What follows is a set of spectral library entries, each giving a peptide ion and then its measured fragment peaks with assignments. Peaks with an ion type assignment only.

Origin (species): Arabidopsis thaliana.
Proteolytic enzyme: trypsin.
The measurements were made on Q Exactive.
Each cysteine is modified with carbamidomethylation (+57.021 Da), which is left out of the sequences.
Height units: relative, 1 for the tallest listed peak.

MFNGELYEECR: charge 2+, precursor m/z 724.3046
mz = 1169.486 | RelativeIntensity = 0.46 | ann = y9+
mz = 1152.469 | RelativeIntensity = 0.11 | ann = y9-NH3+
mz = 1055.447 | RelativeIntensity = 0.36 | ann = y8+
mz = 998.426 | RelativeIntensity = 0.06 | ann = y7+
mz = 869.383 | RelativeIntensity = 0.46 | ann = y6+
mz = 756.296 | RelativeIntensity = 0.47 | ann = y5+
mz = 593.236 | RelativeIntensity = 0.22 | ann = y4+
mz = 464.196 | RelativeIntensity = 0.17 | ann = y3+
mz = 335.150 | RelativeIntensity = 0.36 | ann = y2+
mz = 301.116 | RelativeIntensity = 0.14 | ann = NGE internal
mz = 279.117 | RelativeIntensity = 0.10 | ann = b2+
mz = 262.119 | RelativeIntensity = 0.09 | ann = FN internal
mz = 251.122 | RelativeIntensity = 1.00 | ann = a2+
mz = 175.119 | RelativeIntensity = 0.34 | ann = y1+
mz = 172.072 | RelativeIntensity = 0.09 | ann = NG internal
mz = 158.093 | RelativeIntensity = 0.06 | ann = y1-NH3+
mz = 136.076 | RelativeIntensity = 0.25 | ann = immonium Y
mz = 120.081 | RelativeIntensity = 0.81 | ann = immonium F
mz = 104.053 | RelativeIntensity = 0.43 | ann = immonium M
mz = 102.055 | RelativeIntensity = 0.14 | ann = immonium E
Assignment confidence: 99%